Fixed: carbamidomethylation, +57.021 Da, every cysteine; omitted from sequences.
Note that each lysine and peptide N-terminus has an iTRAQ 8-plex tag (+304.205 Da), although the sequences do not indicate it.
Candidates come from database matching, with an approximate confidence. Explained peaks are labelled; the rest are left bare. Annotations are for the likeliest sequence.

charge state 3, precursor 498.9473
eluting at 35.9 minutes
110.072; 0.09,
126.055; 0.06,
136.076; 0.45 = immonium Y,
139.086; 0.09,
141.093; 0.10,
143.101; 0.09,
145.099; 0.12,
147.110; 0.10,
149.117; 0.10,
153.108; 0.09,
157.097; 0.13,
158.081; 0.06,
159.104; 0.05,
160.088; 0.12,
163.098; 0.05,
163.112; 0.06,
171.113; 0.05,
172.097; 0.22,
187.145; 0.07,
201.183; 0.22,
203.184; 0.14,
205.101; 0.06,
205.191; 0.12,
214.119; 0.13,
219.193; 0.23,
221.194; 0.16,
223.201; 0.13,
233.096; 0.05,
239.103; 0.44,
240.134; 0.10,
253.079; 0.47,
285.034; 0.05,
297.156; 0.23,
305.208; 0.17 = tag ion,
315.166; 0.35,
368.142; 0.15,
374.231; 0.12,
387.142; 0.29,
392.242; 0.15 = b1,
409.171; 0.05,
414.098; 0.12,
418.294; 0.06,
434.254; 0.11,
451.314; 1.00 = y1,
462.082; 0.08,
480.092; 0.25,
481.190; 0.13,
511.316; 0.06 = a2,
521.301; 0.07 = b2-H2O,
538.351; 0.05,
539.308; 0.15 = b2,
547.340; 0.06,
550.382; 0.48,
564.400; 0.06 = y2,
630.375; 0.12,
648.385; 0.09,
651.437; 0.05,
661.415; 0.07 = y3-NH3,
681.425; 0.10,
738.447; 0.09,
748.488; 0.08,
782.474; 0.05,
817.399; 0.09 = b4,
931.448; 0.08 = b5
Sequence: SFYDNLK (90%)
Monoisotopic mass: 1493.8340 Da
Error: -9.3 ppm
Intensity explained: 25%
Cleavages seen: 5 of 6
Species: Penaeus vannamei
Precursor neutral mass: 1493.820 Da
Order not fixed by the main ion series: Y3-D4

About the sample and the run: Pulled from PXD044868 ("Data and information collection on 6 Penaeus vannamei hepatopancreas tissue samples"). Biological source: Penaeus vannamei. Recorded for this sample: material: hepatopancreas; treatment: white spot syndrome virus infection; time: 12 h post infection. Digestion was done with trypsin. Which instrument? Q Exactive HF.